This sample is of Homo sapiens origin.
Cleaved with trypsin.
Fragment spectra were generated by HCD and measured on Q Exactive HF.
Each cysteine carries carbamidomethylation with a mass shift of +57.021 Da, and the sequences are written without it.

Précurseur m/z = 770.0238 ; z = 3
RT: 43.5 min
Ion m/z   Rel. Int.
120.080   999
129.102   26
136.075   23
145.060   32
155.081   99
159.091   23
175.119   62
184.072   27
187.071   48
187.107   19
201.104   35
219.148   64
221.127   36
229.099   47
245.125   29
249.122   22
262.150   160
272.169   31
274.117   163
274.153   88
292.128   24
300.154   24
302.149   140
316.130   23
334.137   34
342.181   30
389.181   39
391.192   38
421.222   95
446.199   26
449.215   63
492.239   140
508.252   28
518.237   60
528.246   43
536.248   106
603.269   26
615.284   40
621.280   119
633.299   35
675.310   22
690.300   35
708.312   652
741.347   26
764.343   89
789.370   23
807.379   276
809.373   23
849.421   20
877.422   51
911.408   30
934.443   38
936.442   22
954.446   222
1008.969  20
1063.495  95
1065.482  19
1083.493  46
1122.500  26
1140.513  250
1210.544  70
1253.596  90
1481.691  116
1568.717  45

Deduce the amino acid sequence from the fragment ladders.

Precursor: m/z 770.0238; charge: 3+; neutral mass: 2307.050 Da.

y series, C-terminal end first, starting from the mass of water plus a proton (19.018):
y1 175.119: +156.101 = R
y2 262.150: +87.031 = S
y3 391.192: +129.042 = E
y4 492.239: +101.047 = T
y5 621.280: +129.041 = E
y6 708.312: +87.032 = S
y7 807.379: +99.067 = V
y8 954.446: +147.067 = F
y9 1083.493: +129.047 = E
y10 1140.513: +57.020 = G
y11 1253.596: +113.083 = L/I
y13 1481.691: +228.095 = a gap, perhaps D + L/I, or E + V, or M + P, or N + N
y14 1568.717: +87.026 = S
Subtracting the last y ion from MH+: 739.34 = a gap that this step does not resolve

Take a proton (1.007) as the start and read the b series from the N-terminus:
b ion 145.060: +144.053 = a gap, perhaps G + S
b ion 292.128: +147.068 = F
b ion 389.181: +97.053 = P
b ion 446.199: +57.018 = G

From b 446.199, y 1568.717 and the neutral mass: 294.15 = possibly F + F

Partial sequence: [144.053 Da]FPG[294.15 Da]S[228.095 Da]LGEFVSETESR. L = Leu or Ile.

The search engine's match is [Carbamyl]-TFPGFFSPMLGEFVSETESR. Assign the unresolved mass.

[Carbamyl]-T weighs 144.053, for the gap of 144.053.
FF weighs 294.137, for the gap of 294.15.
PM weighs 228.093, for the gap of 228.095.
Its calculated mass is 2307.052 Da, and the precursor gives 2307.050.

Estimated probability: 90%
Identified fragments:
y1	175.119
y2	262.150
y3	391.192
y4	492.239
y5	621.280
y6	708.312
y7	807.379
y8	954.446
y9	1083.493
y10	1140.513
y11	1253.596
y13	1481.691
y13++	741.347
y14	1568.717
y18++	1008.969
b1	145.060
b2	292.128
b3	389.181
b4	446.199
y2-NH3	245.125
y5-H2O	603.269
y6-H2O	690.300
y7-H2O	789.370
y8-H2O	936.442
y9-H2O	1065.482
y10-H2O	1122.500
b2-H2O	274.117
precursor-NH3+++	764.343
int. PG	155.081
int. GE	187.071
int. VS	187.107
int. PM-CO	201.104
int. PM	229.099
int. LGE	300.154
int. FPG	302.149
int. SPM	316.130
int. GEF	334.137
int. PML	342.181
int. FPGF	449.215
int. PMLGE	528.246
int. PGFFS	536.248
int. PGFFSP	633.299
int. PMLGEF	675.310
F immonium	120.080